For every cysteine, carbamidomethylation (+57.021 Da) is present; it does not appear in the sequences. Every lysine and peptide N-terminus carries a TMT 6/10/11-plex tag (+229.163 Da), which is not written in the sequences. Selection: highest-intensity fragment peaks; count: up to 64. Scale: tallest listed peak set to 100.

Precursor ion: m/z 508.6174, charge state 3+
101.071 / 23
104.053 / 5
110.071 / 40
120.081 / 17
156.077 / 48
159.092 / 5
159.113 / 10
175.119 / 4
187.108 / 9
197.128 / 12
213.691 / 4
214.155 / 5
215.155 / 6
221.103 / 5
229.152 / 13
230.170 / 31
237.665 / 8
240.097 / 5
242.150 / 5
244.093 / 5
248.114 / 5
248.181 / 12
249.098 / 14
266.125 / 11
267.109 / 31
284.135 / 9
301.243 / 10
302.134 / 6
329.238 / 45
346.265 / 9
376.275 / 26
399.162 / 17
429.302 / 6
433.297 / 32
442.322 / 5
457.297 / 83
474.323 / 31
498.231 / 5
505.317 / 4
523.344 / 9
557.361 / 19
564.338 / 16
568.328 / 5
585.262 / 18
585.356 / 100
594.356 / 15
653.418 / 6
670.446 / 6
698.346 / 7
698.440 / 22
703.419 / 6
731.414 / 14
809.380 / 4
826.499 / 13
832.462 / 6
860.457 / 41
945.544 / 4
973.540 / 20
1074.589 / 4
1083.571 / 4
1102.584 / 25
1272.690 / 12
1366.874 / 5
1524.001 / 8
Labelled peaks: Imm-Q 101.071, Imm-H 110.071, y_1 156.077, int(SV-CO) 159.113, int(SV) 187.108, int(QL-CO) 214.155, cleaved tag 230.170, int(QL) 242.150, int(DQ) 244.093, y_2-H2O 266.125, y_2-NH3 267.109, y_2 284.135, a_1 301.243, int(SVD) 302.134, b_1 329.238, y_3 399.162, a_2 429.302, b_2 457.297, y_4 498.231, a_3 557.361, b_3-NH3 568.328, y_5 585.262, b_3 585.356, a_4 670.446, y_6 698.346, b_4 698.440, y_7-NH3 809.380, b_5 826.499
Leading candidate: VQQLQISVDQH (near certain, 99%)
PTMs: only the fixed ones; Formula: C63[13C]4H111N18[15N]O21; Calculated mass: 1522.8306 Da; Error: -0.2 ppm; Explained intensity: 59%; Bonds covered: 10 of 10; Protein: Keratin, type II cytoskeletal 4 (KRT4, P19013); Organism: Homo sapiens; Measured neutral mass: 1522.830 Da; Peptide ends: one end was not made by the enzyme; Residues whose order the peaks leave open: none

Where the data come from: In terms of species, the sample is from Homo sapiens. Digest: trypsin. Measured on Q Exactive HF-X. Charge deconvolution was applied to those fragments whose charge was readable.